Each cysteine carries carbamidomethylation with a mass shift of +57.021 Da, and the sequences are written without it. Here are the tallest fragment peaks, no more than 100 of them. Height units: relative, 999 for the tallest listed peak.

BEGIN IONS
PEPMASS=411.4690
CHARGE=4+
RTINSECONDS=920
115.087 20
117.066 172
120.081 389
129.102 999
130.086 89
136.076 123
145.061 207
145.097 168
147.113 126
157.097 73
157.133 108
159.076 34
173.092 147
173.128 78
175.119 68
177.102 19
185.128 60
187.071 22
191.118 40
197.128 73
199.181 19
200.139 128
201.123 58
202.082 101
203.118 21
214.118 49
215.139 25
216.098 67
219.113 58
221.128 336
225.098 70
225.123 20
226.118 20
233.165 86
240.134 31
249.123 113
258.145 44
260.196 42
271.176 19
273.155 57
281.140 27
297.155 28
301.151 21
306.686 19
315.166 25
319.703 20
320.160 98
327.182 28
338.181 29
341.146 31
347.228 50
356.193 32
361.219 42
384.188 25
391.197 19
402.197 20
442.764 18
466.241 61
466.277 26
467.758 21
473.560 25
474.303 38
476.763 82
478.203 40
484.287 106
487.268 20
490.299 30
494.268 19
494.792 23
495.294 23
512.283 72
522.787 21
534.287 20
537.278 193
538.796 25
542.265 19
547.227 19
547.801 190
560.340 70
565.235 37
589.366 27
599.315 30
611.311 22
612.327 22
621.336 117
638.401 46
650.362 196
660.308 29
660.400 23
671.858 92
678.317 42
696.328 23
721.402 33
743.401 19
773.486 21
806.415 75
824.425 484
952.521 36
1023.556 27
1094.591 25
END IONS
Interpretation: SGGVTFAAKPQDHSLK (confidence 0.99)
Elemental formula: C72H115N21O23 | Calculated monoisotopic mass: 1641.8475 Da | Precursor error: -0.3 ppm | Intensity explained: 56% | Backbone bonds with an ion: 13 of 15 | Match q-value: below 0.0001 | Protein: Large ribosomal subunit protein uL4 (rplD, B6EPS6) | Protein's organism: Aliivibrio salmonicida | Precursor neutral mass: 1641.847 Da | Residues whose order the peaks leave open: S1-G2, P10-Q11
Matched peaks: 129.102 [y1-H2O] | 824.425 [y7] | 120.081 [F immonium] | 145.061 [b2] | 547.801 [y10(2+)] | 117.066 [a2] | 147.113 [y1] | 621.336 [y11(2+)] | 484.287 [y4] | 202.082 [b3] | 320.160 [int. TFA] | 671.858 [y12(2+)] | 130.086 [y1-NH3] | 476.763 [y8(2+)] | 806.415 [y7-H2O] | 512.283 [y9(2+)] | 273.155 [a4] | 347.228 [y3] | 214.118 [int. GGV] | 258.145 [int. GVT] | 678.317 [int. PQDHSL] | 260.196 [y2] | 478.203 [int. PQDH] | 565.235 [int. PQDHS] | 952.521 [y8] | 240.134 [int. GVT-H2O] | 341.146 [int. PQD] | 599.315 [y5] | 338.181 [int. HSL] | 1023.556 [y9] | 466.277 [y4-H2O] | 384.188 [b5-H2O] | 538.796 [y10-H2O(2+)] | 1094.591 [y10] | 315.166 [int. GGVT] | 612.327 [y11-H2O(2+)] | 301.151 [b4] | 467.758 [y8-H2O(2+)] | 402.197 [b5] | 391.197 [int. TFAA] | 271.176 [int. AAK]
Likely interfering peptide: ELSQLAVSQKK [z=3] - 490.299 [y4] | 589.366 [y5] | 660.400 [y6] | 773.486 [y7]

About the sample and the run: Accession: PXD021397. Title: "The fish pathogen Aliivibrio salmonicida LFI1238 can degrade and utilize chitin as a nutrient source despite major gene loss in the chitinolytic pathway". Sample origin: Aliivibrio salmonicida LFI1238. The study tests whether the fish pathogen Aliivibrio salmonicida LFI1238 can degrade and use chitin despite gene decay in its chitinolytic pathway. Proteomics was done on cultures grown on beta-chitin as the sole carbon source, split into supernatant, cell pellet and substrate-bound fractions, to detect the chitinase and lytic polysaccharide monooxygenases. Proteolysis was carried out with trypsin. Run on Q Exactive, fragmented with HCD.